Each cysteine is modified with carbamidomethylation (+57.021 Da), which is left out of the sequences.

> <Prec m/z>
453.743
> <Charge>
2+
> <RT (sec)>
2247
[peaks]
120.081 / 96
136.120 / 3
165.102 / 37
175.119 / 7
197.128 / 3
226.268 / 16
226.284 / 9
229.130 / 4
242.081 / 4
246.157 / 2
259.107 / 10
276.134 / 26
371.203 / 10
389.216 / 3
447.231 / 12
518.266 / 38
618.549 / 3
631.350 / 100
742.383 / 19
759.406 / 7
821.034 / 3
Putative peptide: FQLASNAR [very strong]
Formula: C39H63N13O12
Bonds covered: 6 of 7
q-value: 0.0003
Protein match: Glucose-6-phosphate 1-epimerase (CHLRE_05g234651v5, A0A2K3DSM7)
Position in protein: 463-470
Species: Chlamydomonas reinhardtii
Precursor neutral mass: 905.471 Da
Marked peaks: y1 at 175.119 | y2 at 246.157 | y4 at 447.231 | y5 at 518.266 | y6 at 631.350 | y7 at 759.406 | b2 at 276.134 | b3 at 389.216 | y2-NH3 at 229.130 | y7-NH3 at 742.383 | b2-NH3 at 259.107 | b3-H2O at 371.203 | imm. F at 120.081

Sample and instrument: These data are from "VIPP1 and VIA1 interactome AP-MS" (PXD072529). Species in the dataset: Synechocystis sp. PCC 6803 and Chlamydomonas reinhardtii. Peptides were generated by digestion with trypsin. Fragment ions were generated by HCD.